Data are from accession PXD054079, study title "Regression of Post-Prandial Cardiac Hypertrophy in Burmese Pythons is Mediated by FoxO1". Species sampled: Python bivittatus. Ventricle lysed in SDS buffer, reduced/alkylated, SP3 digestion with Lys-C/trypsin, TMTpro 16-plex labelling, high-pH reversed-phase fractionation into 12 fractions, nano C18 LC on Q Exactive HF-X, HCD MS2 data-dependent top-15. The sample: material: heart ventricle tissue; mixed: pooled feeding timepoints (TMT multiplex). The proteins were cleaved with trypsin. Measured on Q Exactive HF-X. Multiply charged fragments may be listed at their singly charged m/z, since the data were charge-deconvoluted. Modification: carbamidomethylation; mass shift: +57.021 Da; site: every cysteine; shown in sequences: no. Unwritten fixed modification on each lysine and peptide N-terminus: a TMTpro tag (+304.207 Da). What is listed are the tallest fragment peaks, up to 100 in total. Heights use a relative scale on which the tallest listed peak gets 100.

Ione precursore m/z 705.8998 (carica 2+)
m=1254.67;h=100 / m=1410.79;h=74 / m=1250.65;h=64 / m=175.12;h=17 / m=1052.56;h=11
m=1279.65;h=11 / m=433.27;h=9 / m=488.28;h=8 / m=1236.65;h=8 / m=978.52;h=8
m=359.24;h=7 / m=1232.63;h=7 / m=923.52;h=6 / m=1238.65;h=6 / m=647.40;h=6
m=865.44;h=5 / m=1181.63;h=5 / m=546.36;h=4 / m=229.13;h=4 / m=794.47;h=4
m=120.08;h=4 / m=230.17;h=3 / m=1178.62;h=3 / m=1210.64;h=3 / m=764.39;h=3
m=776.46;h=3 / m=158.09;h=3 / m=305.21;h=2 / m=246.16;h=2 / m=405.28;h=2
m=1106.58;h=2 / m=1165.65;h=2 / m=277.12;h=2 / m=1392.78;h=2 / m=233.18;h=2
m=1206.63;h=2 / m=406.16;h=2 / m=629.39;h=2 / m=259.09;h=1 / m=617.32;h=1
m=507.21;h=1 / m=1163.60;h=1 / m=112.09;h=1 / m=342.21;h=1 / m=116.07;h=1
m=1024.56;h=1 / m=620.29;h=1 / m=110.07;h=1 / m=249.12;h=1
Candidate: QLTFEEIAR
How sure: 0.99
Also possible: none found
PTMs: only the fixed ones | Formula: C57[13C]7H104N14[15N]2O19 | Error: +0.8 ppm | Bonds covered: 8 of 8 | Protein: 26S proteasome non-ATPase regulatory subunit 13 (PSMD13, A0A9F2N8A4) | Location: 290-298 | Species: Python bivittatus | Precursor neutral mass: 1409.785 Da
Peak labels:
- 175.12: y1+
- 246.16: y2+
- 359.24: y3+
- 488.28: y4+
- 617.32: y5+
- 764.39: y6+
- 865.44: y7+
- 978.52: y8+
- 433.27: b1+
- 546.36: b2+
- 647.40: b3+
- 794.47: b4+
- 923.52: b5+
- 1052.56: b6+
- 1165.65: b7+
- 158.09: y1-NH3+
- 229.13: y2-NH3+
- 342.21: y3-NH3+
- 629.39: b3-H2O+
- 776.46: b4-H2O+
- 405.28: a1+
- 1024.56: a6+
- 1410.79: p+
- 406.16: internal-FEE
- 507.21: internal-TFEE
- 112.09: imm. R-NH3
- 120.08: imm. F
- 305.21: intact tag